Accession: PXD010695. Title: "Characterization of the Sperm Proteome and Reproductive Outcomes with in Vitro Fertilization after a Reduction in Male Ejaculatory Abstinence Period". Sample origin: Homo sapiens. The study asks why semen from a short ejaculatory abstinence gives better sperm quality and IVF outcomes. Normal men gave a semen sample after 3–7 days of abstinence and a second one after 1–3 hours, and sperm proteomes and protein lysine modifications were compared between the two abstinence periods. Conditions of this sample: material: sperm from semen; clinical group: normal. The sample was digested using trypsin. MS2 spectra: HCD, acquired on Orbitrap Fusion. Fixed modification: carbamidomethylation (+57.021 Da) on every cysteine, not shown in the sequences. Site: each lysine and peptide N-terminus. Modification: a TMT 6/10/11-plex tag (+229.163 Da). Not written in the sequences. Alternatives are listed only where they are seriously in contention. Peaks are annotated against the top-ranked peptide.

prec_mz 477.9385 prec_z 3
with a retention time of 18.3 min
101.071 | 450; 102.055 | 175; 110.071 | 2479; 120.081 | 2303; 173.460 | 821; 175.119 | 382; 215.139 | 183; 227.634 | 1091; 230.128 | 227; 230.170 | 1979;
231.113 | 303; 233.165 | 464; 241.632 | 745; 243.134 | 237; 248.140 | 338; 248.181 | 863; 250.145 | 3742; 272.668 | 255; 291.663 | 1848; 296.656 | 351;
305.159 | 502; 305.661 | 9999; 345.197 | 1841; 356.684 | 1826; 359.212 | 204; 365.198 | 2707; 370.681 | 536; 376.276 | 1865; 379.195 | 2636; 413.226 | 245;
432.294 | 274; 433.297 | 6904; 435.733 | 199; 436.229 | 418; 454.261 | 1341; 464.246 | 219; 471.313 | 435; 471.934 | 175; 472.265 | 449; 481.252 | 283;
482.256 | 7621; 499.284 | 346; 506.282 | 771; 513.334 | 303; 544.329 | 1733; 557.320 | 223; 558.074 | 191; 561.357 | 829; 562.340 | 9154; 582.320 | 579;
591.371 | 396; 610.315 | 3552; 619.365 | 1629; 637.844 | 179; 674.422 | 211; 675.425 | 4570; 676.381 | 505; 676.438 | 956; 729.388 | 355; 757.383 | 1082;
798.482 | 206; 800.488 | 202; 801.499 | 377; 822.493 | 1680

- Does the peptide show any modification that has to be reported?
  No, nothing to report.

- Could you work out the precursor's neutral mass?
  A neutral mass of 1430.794 Da follows from (m/z − 1.00728) × 3.

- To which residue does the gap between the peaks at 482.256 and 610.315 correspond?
  The interval measures 128.059 and matches glutamine (Q), residue mass 128.059.

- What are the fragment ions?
  376.276 (y_1), 433.297 (y_2), 562.340 (y_3), 675.425 (y_4), 822.493 (y_5), 345.197 (b_1), 482.256 (b_2), 241.632 (b_2^2), 610.315 (b_3), 305.661 (b_3^2), 757.383 (b_4), 379.195 (b_4^2), 435.733 (b_5^2), 544.329 (y_3-H2O), 272.668 (y_3-H2O^2), 464.246 (b_2-H2O), 296.656 (b_3-H2O^2), 370.681 (b_4-NH3^2), 454.261 (a_2), 582.320 (a_3), 729.388 (a_4), 471.934 (precursor-H2O^3), 472.265 (precursor-NH3^3), 215.139 (int(LE-CO)), 243.134 (int(LE)), 101.071 (imm Q), 102.055 (imm E), 110.071 (imm H), 120.081 (imm F), 230.170 (tag ion)

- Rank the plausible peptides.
  DHQFLEGK - high, 99%